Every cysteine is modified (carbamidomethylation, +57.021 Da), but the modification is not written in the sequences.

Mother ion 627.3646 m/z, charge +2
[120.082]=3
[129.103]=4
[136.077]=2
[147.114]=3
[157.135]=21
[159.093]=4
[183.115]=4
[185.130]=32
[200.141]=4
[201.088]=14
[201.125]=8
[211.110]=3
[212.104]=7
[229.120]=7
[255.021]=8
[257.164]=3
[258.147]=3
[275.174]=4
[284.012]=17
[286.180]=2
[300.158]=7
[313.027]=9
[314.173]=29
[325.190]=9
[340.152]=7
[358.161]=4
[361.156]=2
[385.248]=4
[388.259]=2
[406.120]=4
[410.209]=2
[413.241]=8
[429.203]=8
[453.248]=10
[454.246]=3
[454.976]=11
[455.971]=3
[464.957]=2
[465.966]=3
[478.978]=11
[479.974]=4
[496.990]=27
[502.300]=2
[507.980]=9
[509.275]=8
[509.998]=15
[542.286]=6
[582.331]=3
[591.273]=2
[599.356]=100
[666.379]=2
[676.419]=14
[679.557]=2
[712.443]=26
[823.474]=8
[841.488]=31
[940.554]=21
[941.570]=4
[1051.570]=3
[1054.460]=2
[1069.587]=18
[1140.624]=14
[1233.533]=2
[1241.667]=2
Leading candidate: IAEVEIPNIQK
How sure: 70%
Alternatives: LAEVEIPNIQK 30%
I/L variants: identical fragment masses.
Peak identities, taking the likeliest candidate: 147.11: y1+ | 275.17: y2+ | 388.26: y3+ | 502.30: y4+ | 599.36: y5+ | 712.44: y6+ | 841.49: y7+ | 940.55: y8+ | 1069.59: y9+ | 1140.62: y10+ | 185.13: b2+ | 314.17: b3+ | 413.24: b4+ | 542.29: b5+ | 129.10: y1-H2O+ | 257.16: y2-H2O+ | 258.15: y2-NH3+ | 582.33: y5-NH3+ | 823.47: y7-H2O+ | 157.14: a2+ | 286.18: a3+ | 385.25: a4+ | 201.09: AE internal | 201.13: EV-CO internal | 211.11: EV-H2O internal | 212.10: PN internal | 229.12: EV internal | 300.16: AEV internal | 325.19: IPN internal | 340.15: EVE-H2O internal | 358.16: EVE internal | 429.20: AEVE internal | 453.25: PNIQ internal

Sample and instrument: Organism: Homo sapiens. Fragmented by HCD.